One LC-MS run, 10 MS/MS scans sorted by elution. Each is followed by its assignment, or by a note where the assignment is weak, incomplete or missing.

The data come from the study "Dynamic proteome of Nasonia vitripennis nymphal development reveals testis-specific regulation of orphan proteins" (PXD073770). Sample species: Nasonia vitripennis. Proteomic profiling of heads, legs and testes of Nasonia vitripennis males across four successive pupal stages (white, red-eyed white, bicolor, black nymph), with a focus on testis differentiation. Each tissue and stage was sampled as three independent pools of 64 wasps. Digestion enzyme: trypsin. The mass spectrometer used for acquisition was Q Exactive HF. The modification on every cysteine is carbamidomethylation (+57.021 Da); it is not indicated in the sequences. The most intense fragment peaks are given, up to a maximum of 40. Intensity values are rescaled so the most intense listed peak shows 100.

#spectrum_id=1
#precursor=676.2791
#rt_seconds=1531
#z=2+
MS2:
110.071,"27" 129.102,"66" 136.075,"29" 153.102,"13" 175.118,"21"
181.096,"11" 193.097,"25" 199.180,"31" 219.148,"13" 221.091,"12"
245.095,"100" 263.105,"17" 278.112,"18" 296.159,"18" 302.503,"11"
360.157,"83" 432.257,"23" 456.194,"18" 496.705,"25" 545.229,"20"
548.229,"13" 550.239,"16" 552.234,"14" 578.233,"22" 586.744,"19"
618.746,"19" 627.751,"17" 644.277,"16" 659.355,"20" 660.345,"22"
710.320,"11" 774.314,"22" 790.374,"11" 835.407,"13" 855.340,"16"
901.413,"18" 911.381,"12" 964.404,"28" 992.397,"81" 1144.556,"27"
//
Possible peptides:
  EQERACENCR (prob. 0.25)
What each peak is: 175.118 [y1], 578.233 [y4], 774.314 [b6]

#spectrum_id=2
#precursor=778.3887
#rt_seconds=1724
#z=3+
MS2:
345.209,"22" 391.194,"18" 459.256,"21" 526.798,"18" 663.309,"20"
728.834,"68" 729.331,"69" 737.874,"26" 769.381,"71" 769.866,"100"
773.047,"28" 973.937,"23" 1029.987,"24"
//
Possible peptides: unknown

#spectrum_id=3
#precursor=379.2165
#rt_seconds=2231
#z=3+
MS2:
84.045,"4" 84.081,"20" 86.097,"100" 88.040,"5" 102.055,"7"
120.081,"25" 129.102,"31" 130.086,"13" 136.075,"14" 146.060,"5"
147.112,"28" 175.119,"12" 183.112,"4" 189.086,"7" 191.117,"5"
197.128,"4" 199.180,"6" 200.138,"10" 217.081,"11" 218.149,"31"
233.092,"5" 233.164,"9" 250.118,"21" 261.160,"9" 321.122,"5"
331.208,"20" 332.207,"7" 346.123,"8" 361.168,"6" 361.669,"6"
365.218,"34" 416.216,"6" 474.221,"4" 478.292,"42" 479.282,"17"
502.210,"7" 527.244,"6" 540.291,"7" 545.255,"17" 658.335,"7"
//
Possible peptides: no confident match

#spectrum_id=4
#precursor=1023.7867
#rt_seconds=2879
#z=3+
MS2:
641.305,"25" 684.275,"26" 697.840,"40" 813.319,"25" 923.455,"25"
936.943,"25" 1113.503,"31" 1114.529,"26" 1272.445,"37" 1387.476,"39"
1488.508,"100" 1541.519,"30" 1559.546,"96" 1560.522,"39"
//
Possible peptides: unidentified

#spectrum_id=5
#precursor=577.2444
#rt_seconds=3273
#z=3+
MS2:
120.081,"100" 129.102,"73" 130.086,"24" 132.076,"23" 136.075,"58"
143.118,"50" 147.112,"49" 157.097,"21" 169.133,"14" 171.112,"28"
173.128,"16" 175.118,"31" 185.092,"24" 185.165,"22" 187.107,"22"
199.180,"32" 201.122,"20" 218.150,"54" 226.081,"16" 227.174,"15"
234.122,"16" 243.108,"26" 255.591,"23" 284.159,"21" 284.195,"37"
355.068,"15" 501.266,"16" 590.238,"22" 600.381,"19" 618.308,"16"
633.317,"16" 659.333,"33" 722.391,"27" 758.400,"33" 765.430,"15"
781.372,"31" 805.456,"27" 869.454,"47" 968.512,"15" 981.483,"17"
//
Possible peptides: unassigned

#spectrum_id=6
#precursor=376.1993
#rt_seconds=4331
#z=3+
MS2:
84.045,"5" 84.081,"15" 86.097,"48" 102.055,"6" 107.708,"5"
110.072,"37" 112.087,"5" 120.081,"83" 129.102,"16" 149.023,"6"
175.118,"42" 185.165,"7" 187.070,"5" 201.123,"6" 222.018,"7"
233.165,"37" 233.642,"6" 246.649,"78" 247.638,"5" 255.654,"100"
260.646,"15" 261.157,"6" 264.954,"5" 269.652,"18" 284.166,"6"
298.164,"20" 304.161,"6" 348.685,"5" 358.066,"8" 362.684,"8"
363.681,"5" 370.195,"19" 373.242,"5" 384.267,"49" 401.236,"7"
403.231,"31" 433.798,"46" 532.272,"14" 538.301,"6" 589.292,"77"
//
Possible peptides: no confident match

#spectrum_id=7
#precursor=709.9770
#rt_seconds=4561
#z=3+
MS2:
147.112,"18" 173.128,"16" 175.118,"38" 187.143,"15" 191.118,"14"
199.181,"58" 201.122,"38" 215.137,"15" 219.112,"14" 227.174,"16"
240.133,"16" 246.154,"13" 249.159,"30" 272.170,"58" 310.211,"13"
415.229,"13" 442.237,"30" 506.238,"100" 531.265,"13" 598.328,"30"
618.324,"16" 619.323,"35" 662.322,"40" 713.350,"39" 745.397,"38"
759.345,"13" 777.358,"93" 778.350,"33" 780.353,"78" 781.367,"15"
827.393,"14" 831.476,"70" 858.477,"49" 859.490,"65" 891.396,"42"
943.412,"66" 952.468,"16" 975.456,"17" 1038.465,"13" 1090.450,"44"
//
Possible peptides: unassigned

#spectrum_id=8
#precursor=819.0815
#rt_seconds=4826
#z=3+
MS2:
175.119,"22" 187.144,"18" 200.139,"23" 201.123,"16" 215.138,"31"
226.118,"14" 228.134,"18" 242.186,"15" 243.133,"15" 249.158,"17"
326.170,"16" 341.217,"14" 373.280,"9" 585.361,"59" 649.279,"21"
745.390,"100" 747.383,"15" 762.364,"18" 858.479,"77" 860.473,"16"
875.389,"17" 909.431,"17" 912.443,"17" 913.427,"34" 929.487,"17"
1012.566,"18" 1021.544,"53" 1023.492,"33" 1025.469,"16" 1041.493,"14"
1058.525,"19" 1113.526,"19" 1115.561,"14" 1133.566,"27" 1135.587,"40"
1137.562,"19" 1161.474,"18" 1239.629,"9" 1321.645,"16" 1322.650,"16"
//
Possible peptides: unknown
Seems to contain ions of: IKGPQYLEGM(ox)WNYICPDLLK, charge 3, m/z 818.75; its peaks: 242.186 [b2], 373.280 [y3], 585.361 [y5], 745.390 [y6], 858.479 [y7], 1021.544 [y8], 1133.566 [b10], 1135.587 [y9]

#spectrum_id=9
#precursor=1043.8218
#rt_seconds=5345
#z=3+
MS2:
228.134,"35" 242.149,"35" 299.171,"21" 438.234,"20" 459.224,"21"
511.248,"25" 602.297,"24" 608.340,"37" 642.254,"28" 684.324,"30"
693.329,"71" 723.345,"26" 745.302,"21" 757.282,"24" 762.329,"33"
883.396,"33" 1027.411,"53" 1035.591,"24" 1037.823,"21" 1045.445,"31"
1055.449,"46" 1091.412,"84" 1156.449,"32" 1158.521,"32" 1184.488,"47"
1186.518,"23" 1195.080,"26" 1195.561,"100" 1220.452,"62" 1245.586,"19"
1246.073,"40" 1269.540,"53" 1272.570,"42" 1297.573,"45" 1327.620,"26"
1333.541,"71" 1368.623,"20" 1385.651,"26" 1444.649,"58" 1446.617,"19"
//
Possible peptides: no confident match

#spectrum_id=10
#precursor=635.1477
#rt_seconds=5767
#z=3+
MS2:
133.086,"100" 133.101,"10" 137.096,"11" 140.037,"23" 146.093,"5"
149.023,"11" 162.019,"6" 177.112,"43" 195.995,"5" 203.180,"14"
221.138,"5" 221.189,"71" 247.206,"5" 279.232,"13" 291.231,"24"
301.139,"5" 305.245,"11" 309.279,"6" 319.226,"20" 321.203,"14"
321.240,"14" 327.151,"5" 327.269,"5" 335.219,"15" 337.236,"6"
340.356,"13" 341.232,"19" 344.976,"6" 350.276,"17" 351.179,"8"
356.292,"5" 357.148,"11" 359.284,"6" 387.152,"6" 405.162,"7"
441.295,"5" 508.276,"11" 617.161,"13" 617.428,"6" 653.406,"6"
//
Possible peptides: no confident match